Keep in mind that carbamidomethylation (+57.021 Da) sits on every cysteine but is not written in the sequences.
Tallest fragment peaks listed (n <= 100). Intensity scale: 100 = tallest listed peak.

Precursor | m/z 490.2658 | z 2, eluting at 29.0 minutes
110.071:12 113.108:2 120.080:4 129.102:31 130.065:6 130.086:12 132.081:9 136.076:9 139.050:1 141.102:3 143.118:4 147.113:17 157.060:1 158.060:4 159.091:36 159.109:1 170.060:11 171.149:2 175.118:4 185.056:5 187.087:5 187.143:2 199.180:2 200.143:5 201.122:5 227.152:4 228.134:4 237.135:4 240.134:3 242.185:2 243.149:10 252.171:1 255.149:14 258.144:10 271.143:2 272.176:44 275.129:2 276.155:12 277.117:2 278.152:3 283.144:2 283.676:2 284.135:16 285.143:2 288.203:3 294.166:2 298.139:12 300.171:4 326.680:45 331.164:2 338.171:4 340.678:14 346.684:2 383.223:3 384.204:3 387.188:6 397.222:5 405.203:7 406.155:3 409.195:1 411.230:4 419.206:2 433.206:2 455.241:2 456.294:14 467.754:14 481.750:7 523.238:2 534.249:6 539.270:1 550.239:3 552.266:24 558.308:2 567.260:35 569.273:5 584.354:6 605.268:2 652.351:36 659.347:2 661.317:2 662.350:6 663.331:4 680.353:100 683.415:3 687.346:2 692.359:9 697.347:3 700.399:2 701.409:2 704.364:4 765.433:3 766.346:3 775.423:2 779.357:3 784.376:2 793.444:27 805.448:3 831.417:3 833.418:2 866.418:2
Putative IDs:
* WIKFEEK, very strong, 99%
Modifications: none
Chemical formula: C48H70N10O12
Bond coverage: 6 of 6
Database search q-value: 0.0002
Neutral mass: 978.517 Da
Stretches of unproven order: none
Marked peaks:
  147.113 y(1)
  276.155 y(2)
  405.203 y(3)
  552.266 y(4)
  680.353 y(5)
  340.678 y(5) 2+
  793.444 y(6)
  397.222 y(6) 2+
  300.171 b(2)
  704.364 b(5)
  833.418 b(6)
  129.102 y(1)-H2O
  130.086 y(1)-NH3
  258.144 y(2)-H2O
  387.188 y(3)-H2O
  534.249 y(4)-H2O
  662.350 y(5)-H2O
  663.331 y(5)-NH3
  775.423 y(6)-H2O
  558.308 b(4)-NH3
  687.346 b(5)-NH3
  272.176 a(2)
  481.750 parent-NH3 2+
  242.185 internal IK
  277.117 internal FE
  120.080 immonium F
  159.091 immonium W

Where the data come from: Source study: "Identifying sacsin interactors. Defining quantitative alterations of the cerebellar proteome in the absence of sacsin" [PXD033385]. Species listed for the study: Homo sapiens and Mus musculus. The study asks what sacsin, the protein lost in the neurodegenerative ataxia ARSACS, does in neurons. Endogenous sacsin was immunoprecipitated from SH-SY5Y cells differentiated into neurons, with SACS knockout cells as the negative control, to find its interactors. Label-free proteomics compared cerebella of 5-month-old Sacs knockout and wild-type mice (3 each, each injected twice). Recorded for this sample: strain: C57BL/6; material: cerebellum; genotype: Sacs knockout; extract: whole tissue lysate (8 M urea); method: Orbitrap Exploris 480. Cleaved with trypsin. Precursor fragmentation: HCD.